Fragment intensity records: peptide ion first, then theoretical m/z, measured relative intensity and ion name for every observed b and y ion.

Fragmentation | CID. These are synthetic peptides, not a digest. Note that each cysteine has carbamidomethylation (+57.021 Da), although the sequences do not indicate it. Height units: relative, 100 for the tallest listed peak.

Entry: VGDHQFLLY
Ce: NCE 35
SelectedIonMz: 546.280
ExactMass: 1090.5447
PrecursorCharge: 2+
peakList:
  157.0972: 1  # b2
  182.0812: 33  # y1
  269.1244: 1  # b5^2
  272.1241: 1  # b3
  295.1652: 53  # y2
  399.2007: 12  # b7^2
  408.2493: 4  # y3
  409.1830: 4  # b4
  455.7427: 82  # b8^2
  468.2347: 1  # y7^2
  496.7455: 1  # y8^2
  537.2416: 18  # b5
  555.3177: 1  # y4
  683.3763: 2  # y5
  684.3100: 11  # b6
  797.3940: 100  # b7
  820.4352: 1  # y6
  910.4781: 99  # b8
  935.4622: 1  # y7
  992.4836: 1  # y8

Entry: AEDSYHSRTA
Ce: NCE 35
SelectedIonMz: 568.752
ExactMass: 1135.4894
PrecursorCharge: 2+
peakList:
  191.1026: 2  # y2
  201.0870: 8  # b2
  286.1510: 11  # y5^2
  316.1139: 6  # b3
  347.2037: 11  # y3
  352.1377: 1  # b6^2
  367.6826: 3  # y6^2
  395.6537: 2  # b7^2
  403.1460: 7  # b4
  411.1987: 34  # y7^2
  434.2358: 56  # y4
  468.7121: 100  # y8^2
  473.7043: 39  # b8^2
  524.2281: 75  # b9^2
  533.2334: 26  # y9^2
  571.2947: 1  # y5
  703.2682: 29  # b6
  734.3580: 23  # y6
  790.3002: 10  # b7
  821.3900: 17  # y7
  936.4170: 26  # y8
  946.4013: 7  # b8
  1047.4490: 1  # b9
  1065.4596: 1  # y9

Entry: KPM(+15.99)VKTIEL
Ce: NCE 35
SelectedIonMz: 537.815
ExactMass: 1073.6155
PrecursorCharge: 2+
peakList:
  226.1550: 10  # b2
  261.1445: 9  # y2
  300.6805: 1  # b5^2
  351.7234: 1  # y6^2
  373.1904: 4  # b3
  407.7464: 7  # b7^2
  425.2411: 2  # y7^2
  472.2588: 100  # b4
  472.2677: 100  # b8^2
  473.7675: 47  # y8^2
  475.2762: 2  # y4
  600.3538: 19  # b5
  603.3712: 7  # y5
  701.4014: 7  # b6
  702.4396: 9  # y6
  814.4855: 46  # b7
  849.4750: 8  # y7
  943.5281: 4  # b8
  946.5278: 26  # y8

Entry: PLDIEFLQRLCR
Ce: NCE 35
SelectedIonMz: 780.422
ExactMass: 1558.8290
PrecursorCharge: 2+
peakList:
  326.1711: 9  # b3
  335.1496: 3  # y2
  423.2423: 7  # y6^2
  439.2551: 2  # b4
  448.2337: 7  # y3
  496.7766: 16  # y7^2
  556.8086: 3  # b9^2
  561.2979: 4  # y8^2
  568.2977: 5  # b5
  604.3348: 2  # y4
  613.3506: 3  # b10^2
  617.8399: 100  # y9^2
  675.3533: 12  # y10^2
  693.3659: 2  # b11^2
  715.3661: 8  # b6
  731.8954: 7  # y11^2
  732.3934: 7  # y5
  828.4502: 7  # b7
  845.4774: 2  # y6
  956.5088: 2  # b8
  992.5458: 6  # y7
  1112.6099: 11  # b9
  1121.5884: 1  # y8
  1225.6940: 3  # b10
  1234.6725: 1  # y9
  1349.6995: 1  # y10
  1385.7246: 5  # b11

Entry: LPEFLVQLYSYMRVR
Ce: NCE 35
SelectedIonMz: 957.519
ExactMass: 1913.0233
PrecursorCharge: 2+
peakList:
  274.1874: 2  # y2
  340.1867: 6  # b3
  430.2885: 3  # y3
  487.2551: 23  # b4
  544.2895: 7  # y8^2
  561.3290: 4  # y4
  600.3392: 13  # b5
  657.8530: 3  # y10^2
  699.4076: 14  # b6
  714.3950: 19  # y11^2
  724.3923: 8  # y5
  787.9292: 100  # y12^2
  811.4243: 21  # y6
  827.4662: 27  # b7
  852.4505: 38  # y13^2
  870.4631: 7  # b14^2
  900.9769: 45  # y14^2
  940.5502: 72  # b8
  974.4877: 11  # y7
  1087.5717: 15  # y8
  1103.6135: 4  # b9
  1215.6302: 22  # y9
  1314.6987: 12  # y10
  1353.7089: 1  # b11
  1427.7827: 4  # y11
  1484.7494: 2  # b12
  1574.8512: 2  # y12
  1640.8505: 9  # b13
  1703.8938: 1  # y13
  1739.9189: 13  # b14
  1800.9465: 1  # y14

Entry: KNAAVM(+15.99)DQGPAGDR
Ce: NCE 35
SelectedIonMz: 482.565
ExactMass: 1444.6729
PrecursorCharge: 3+
peakList:
  157.5948: 1  # b3^2
  174.0873: 1  # y3^2
  175.1190: 5  # y1
  193.1133: 1  # b4^2
  209.6059: 1  # y4^2
  242.6475: 1  # b5^2
  243.1452: 3  # b2
  258.1323: 53  # y5^2
  286.6430: 25  # y6^2
  290.1459: 3  # y2
  314.1823: 4  # b3
  316.1653: 18  # b6^2
  347.1674: 30  # y3
  350.6723: 7  # y7^2
  373.6787: 9  # b7^2
  385.2194: 8  # b4
  408.1858: 9  # y8^2
  418.2045: 17  # y4
  466.2187: 65  # b9^2
  484.2878: 2  # b5
  514.7451: 2  # b10^2
  515.2573: 82  # y5
  531.2377: 9  # y10^2
  550.2637: 9  # b11^2
  566.7562: 7  # y11^2
  572.2787: 100  # y6
  578.7744: 3  # b12^2
  602.2748: 3  # y12^2
  631.3232: 19  # b6
  636.2879: 6  # b13^2
  659.2962: 6  # y13^2
  700.3373: 6  # y7
  746.3502: 10  # b7
  815.3642: 9  # y8
  874.4088: 12  # b8
  931.4302: 14  # b9
  962.3996: 1  # y9
  1028.4829: 1  # b10
  1061.4680: 1  # y10

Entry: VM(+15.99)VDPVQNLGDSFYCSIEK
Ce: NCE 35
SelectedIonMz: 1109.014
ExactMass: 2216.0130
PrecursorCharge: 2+
peakList:
  346.1795: 3  # b3
  389.2395: 2  # y3
  461.2065: 23  # b4
  476.2715: 9  # y4
  558.2592: 4  # b5
  603.2608: 1  # y10^2
  636.3021: 21  # y5
  657.3276: 23  # b6
  780.8536: 1  # y13^2
  785.3862: 18  # b7
  799.3655: 25  # y6
  830.3878: 1  # y14^2
  899.4291: 11  # b8
  946.4339: 14  # y7
  1012.5132: 36  # b9
  1033.4659: 38  # y8
  1059.4795: 5  # y18^2
  1069.5347: 9  # b10
  1148.4928: 17  # y9
  1184.5616: 13  # b11
  1205.5143: 100  # y10
  1271.5936: 4  # b12
  1318.5984: 31  # y11
  1418.6620: 6  # b13
  1432.6414: 47  # y12
  1560.6998: 28  # y13
  1581.7253: 5  # b14
  1659.7683: 2  # y14
  1741.7560: 4  # b15
  1756.8210: 45  # y15
  1828.7881: 1  # b16
  1871.8480: 10  # y16
  1941.8721: 2  # b17
  1970.9164: 4  # y17

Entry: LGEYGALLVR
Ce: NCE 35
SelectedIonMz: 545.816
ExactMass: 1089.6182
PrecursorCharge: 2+
peakList:
  171.1128: 11  # b2
  175.1190: 12  # y1
  274.1874: 33  # y2
  286.2000: 1  # y5^2
  300.1554: 27  # b3
  314.7107: 1  # y6^2
  387.2714: 45  # y3
  396.2423: 5  # y7^2
  460.7636: 13  # y8^2
  463.2187: 36  # b4
  489.2744: 7  # y9^2
  500.3555: 66  # y4
  520.2402: 12  # b5
  571.3926: 25  # y5
  591.2773: 17  # b6
  628.4141: 100  # y6
  704.3614: 21  # b7
  791.4774: 64  # y7
  817.4454: 18  # b8
  916.5139: 11  # b9
  920.5200: 8  # y8
  977.5414: 15  # y9